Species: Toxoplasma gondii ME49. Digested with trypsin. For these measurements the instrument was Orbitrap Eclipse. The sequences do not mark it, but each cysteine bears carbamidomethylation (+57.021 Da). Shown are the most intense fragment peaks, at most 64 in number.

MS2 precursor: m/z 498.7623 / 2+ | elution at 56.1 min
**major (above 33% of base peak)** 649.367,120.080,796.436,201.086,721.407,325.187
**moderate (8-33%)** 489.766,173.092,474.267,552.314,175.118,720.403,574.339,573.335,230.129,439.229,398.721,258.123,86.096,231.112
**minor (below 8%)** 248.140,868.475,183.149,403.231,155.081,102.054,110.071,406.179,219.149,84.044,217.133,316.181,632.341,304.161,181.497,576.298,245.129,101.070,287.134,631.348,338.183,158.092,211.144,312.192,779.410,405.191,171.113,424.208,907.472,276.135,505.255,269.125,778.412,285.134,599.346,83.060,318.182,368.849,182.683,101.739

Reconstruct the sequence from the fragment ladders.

Since the precursor at m/z 498.7623 has charge 2+, its neutral mass is 995.510 Da.

Starting from water plus a proton (19.018), the y series reads from the C-terminus:
y1 175.118: +156.100 = R
y2 338.183: +163.065 = Y
y3 439.229: +101.046 = T
y4 552.314: +113.085 = L/I
y5 649.367: +97.053 = P
y6 796.436: +147.069 = F
Beyond the last y ion, up to the whole peptide (MH+): 200.08 = a gap, perhaps A + E

The steps fix (200.08 Da)FPLTYR, where a mass stands for residues that they leave open. L stands for leucine or isoleucine, which have the same mass.

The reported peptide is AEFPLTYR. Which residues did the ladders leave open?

200.08 Da is AE, whose residues add up to 200.080.
Peptide mass: 995.508 Da (calculated).

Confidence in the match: very high
Peak annotations: 175.118 [y1]; 338.183 [y2]; 439.229 [y3]; 552.314 [y4]; 649.367 [y5]; 325.187 [y5(2+)]; 796.436 [y6]; 398.721 [y6(2+)]; 201.086 [b2]; 158.092 [y1-NH3]; 632.341 [y5-NH3]; 316.181 [y5-H2O(2+)]; 779.410 [y6-NH3]; 907.472 [y7-H2O]; 173.092 [a2]; 183.149 [int PL-CO]; 211.144 [int PL]; 217.133 [int FP-CO]; 245.129 [int FP]; 312.192 [int PLT]; 84.044 [imm. E-H2O]; 86.096 [imm. L/I]; 102.054 [imm. E]; 120.080 [imm. F]
Further peaks fit a co-eluting peptide: QFFVAVER [z=2] - 276.135 [b2]; 304.161 [y2]; 403.231 [y3]; 474.267 [y4]; 573.335 [y5]; 720.403 [y6]